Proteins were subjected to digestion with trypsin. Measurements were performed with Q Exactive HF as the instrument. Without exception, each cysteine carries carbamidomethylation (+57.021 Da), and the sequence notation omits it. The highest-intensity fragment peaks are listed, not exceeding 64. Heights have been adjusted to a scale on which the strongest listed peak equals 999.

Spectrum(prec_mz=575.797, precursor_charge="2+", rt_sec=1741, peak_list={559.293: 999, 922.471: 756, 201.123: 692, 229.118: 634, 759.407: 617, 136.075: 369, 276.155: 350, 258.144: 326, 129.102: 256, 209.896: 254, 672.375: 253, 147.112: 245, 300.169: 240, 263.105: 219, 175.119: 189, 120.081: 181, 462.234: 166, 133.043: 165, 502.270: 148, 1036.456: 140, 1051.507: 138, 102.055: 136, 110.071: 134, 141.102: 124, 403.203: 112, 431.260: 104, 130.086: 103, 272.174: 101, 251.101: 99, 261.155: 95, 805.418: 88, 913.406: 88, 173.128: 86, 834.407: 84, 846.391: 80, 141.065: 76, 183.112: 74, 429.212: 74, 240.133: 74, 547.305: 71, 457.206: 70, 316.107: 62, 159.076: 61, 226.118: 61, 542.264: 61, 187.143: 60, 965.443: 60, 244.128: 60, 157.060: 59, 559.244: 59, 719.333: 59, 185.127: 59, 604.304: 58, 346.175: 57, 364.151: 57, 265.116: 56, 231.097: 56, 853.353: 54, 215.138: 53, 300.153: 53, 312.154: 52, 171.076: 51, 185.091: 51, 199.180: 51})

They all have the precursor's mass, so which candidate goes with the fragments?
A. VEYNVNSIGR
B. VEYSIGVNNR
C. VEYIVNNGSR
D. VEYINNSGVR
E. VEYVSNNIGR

The answer is B. A count of matched b and y ions gives 6 for A, 9 for B, 5 for C, 5 for D and 5 for E.

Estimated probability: 99%
Fragment assignments: y_1 at 175.119, y_3 at 403.203, y_4 at 502.270, y_5 at 559.293, y_6 at 672.375, y_7 at 759.407, y_8 at 922.471, y_9 at 1051.507, b_2 at 229.118, y_5-NH3 at 542.264, a_2 at 201.123, int SIG-H2O at 240.133, int YS at 251.101, int SIG at 258.144, imm(E) at 102.055, imm(Y) at 136.075